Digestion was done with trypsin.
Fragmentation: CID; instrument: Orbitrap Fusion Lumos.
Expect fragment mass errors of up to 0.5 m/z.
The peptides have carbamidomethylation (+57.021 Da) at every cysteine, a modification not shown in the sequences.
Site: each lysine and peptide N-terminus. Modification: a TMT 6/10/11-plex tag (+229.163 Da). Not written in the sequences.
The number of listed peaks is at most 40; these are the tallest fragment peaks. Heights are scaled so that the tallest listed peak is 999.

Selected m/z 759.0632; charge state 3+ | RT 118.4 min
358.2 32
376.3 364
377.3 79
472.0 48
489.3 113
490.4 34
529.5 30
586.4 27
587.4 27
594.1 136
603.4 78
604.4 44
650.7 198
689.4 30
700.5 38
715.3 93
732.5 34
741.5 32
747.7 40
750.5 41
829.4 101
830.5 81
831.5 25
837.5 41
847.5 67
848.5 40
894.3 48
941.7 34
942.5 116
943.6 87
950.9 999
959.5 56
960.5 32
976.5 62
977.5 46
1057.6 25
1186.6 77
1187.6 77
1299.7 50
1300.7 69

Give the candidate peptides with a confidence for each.
QDNLEIDEIEDENIK 0.99

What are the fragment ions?
950.9 b14++, 376.3 y1, 650.7 b9++, 594.1 b8++, 942.5 b6, 489.3 y2, 829.4 b5, 943.6 b6 iso1, 377.3 y1 iso1, 603.4 y3, 1186.6 b8, 847.5 y5, 976.5 y6, 1299.7 b9, 977.5 y6 iso1, 848.5 y5 iso1, 700.5 b4, 732.5 y4, 490.4 y2 iso1, 529.5 b7++, 587.4 b3, 586.4 y3-NH3, 1057.6 b7